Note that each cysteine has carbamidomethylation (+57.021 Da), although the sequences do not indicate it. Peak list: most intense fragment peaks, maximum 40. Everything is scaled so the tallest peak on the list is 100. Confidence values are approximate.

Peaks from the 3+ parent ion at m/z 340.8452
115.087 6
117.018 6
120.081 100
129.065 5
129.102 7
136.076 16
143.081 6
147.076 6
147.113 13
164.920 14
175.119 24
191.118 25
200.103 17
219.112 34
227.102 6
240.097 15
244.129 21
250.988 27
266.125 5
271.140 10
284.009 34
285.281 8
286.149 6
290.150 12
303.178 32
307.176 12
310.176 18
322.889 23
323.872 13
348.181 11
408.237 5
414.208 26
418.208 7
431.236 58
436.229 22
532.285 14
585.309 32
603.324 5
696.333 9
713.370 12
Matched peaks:
- int. AA-CO, 115.087
- imm. F, 120.081
- int. AA, 143.081
- y1, 175.119
- a2, 191.118
- int. AQ, 200.103
- b2, 219.112
- int. AAQ, 271.140
- y2-NH3, 286.149
- b3, 290.150
- y2, 303.178
- y3-NH3, 414.208
- b4, 418.208
- y3, 431.236
- y4, 532.285
- y5-H2O, 585.309
- y5, 603.324
- y6-H2O, 713.370
Rank 1: FAAQATQQR
How sure: firm, 99%
Mods: none
Chemical formula: C43H69N15O14
Monoisotopic mass: 1019.5148 Da
Intensity explained: 59%
Cleavages seen: 7 of 8
Source protein: Copine-2 (CPNE2, Q96FN4)
Position in protein: 423-431
Precursor neutral mass: 1019.514 Da
Stretches of unproven order: F1-A2

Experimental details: Sample species: Homo sapiens. Digestion protease: trypsin. Method used for fragmentation: HCD.